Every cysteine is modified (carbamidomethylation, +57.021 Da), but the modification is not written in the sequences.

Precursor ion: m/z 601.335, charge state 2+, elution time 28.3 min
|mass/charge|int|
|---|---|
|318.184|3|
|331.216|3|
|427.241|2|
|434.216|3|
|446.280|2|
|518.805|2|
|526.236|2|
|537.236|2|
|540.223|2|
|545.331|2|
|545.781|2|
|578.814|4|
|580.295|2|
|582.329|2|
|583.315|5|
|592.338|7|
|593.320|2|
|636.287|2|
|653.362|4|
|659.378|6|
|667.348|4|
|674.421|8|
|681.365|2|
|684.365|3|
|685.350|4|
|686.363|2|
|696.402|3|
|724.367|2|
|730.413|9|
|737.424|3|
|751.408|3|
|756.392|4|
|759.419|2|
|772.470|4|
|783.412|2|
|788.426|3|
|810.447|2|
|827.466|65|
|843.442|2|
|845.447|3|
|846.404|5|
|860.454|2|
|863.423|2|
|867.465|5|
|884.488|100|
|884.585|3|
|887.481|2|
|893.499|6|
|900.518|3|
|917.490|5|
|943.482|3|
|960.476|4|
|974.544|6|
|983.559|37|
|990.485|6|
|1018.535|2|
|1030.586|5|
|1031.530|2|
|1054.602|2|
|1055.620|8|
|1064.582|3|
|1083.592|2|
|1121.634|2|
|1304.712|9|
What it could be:
* FAVGPANVDLAK | near certain, 99%
Theoretical neutral mass: 1200.6503 Da
Matched intensity: 58%
Cleavages seen: 7 of 11
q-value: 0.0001
Residues whose order the peaks leave open: V8-K12
Peak annotations:
mz,ion
318.184,b3
545.331,y5
592.338,precursor-18^2+
659.378,y6
730.413,y7
810.447,y8-17
827.466,y8
867.465,y9-17
884.488,y9
983.559,y10
1054.602,y11

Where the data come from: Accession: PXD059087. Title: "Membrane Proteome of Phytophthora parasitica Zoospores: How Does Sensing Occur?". The biological source of the sample is Phytophthora nicotianae. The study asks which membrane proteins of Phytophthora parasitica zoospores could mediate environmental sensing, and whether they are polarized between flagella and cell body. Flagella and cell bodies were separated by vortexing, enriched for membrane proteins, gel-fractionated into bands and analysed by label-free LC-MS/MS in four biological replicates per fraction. Recorded for this sample: material: zoospore flagella membrane fraction; time: zoospore stage; medium: V8 liquid medium, then 2% water agar for 7 days, zoospores released in water; extract: membrane-enriched (Mem-PER), SDS-PAGE gel band in-gel tryptic digest. For digestion, trypsin was used. The peptides were measured on timsTOF Pro.